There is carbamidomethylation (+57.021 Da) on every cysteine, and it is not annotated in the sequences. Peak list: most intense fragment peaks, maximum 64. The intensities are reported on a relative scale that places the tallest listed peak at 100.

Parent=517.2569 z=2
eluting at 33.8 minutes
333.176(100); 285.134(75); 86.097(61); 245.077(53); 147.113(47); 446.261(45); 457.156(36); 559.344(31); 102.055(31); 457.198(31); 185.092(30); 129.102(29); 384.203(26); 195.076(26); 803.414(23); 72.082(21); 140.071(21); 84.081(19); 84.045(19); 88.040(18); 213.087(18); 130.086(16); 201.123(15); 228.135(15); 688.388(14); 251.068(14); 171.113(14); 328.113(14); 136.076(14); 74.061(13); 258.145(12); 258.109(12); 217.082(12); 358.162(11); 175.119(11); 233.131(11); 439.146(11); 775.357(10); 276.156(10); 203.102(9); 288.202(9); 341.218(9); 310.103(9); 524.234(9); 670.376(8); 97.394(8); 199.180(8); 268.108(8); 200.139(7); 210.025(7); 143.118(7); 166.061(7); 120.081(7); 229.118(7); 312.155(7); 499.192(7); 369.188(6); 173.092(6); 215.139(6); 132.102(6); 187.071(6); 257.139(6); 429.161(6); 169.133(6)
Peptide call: ETDELIGEK
Probability correct: 99%
Modified residues: none; Theoretical neutral mass: 1032.4975 Da; Precursor error: +1.7 ppm; Intensity explained: 58%; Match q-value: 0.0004; From protein: Triosephosphate isomerase (PLOB_00039822, A0ABN8P8G2); Observed mass: 1032.499 Da; Order taken from the database: E1-T2
Interpreted peaks: 147.113 is y1 +K, 276.156 is y2 +E, 333.176 is y3 +G, 446.261 is y4 +I, 559.344 is y5 +L, 688.388 is y6 +E, 803.414 is y7 +D, 129.102 is y1-H2O, 130.086 is y1-NH3, 258.145 is y2-H2O, 670.376 is y6-H2O, 213.087 is b2-H2O, 328.113 is b3-H2O, 457.156 is b4-H2O, 102.055 is a1, 203.102 is a2, 143.118 is internal IG-CO, 171.113 is internal IG, 187.071 is internal GE, 217.082 is internal TD, 245.077 is internal DE, 358.162 is internal DEL, 74.061 is T immonium, 84.045 is E-H2O immonium, 84.081 is K-NH3 immonium, 86.097 is L/I immonium, 88.040 is D immonium

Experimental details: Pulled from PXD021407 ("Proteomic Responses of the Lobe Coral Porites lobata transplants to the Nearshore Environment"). Organism(s): Porites lobata. The sample: material: coral fragment; extract: host S9 post-mitochondrial protein fraction, tryptic digest. Digestion: trypsin. The instrument was Q Exactive, and the fragmentation method was HCD.